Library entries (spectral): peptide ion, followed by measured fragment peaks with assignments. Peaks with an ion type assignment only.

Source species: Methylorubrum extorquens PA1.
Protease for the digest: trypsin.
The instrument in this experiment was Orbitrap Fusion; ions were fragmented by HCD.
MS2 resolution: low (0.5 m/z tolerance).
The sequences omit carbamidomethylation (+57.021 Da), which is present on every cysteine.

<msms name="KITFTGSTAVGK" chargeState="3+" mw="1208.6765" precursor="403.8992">
<data>
<peak mz="120.09" intensity="751" label="imm. F"/>
<peak mz="129.17" intensity="999" label="y1-H2O"/>
<peak mz="147.12" intensity="395" label="y1"/>
<peak mz="186.13" intensity="287" label="y2-H2O"/>
<peak mz="204.15" intensity="724" label="y2"/>
<peak mz="303.18" intensity="354" label="y3"/>
<peak mz="343.23" intensity="228" label="b3"/>
<peak mz="374.24" intensity="375" label="y4"/>
<peak mz="490.30" intensity="305" label="b4"/>
</data>
</msms>
Estimated confidence: 99%

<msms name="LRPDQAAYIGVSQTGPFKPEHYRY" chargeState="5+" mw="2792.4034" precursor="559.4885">
<data>
<peak mz="136.06" intensity="897" label="imm. Y"/>
<peak mz="270.22" intensity="178" label="b2"/>
<peak mz="305.67" intensity="241" label="b5^2+"/>
<peak mz="376.89" intensity="194" label="b7^2+"/>
<peak mz="537.58" intensity="217" label="y13^3+"/>
<peak mz="570.34" intensity="166" label="y8^2+ or y14^3+"/>
<peak mz="647.54" intensity="455" label="y10^2+"/>
<peak mz="681.42" intensity="354" label="b6"/>
<peak mz="682.56" intensity="185" label="b6 isotope"/>
<peak mz="698.02" intensity="659" label="y11^2+"/>
<peak mz="752.48" intensity="757" label="b7"/>
<peak mz="805.63" intensity="999" label="y13^2+"/>
<peak mz="864.48" intensity="685" label="y6"/>
<peak mz="865.45" intensity="207" label="y6 isotope"/>
<peak mz="883.65" intensity="924" label="y15^2+"/>
<peak mz="915.62" intensity="411" label="b8"/>
<peak mz="916.53" intensity="226" label="b8 isotope"/>
</data>
</msms>
Estimated confidence: 99%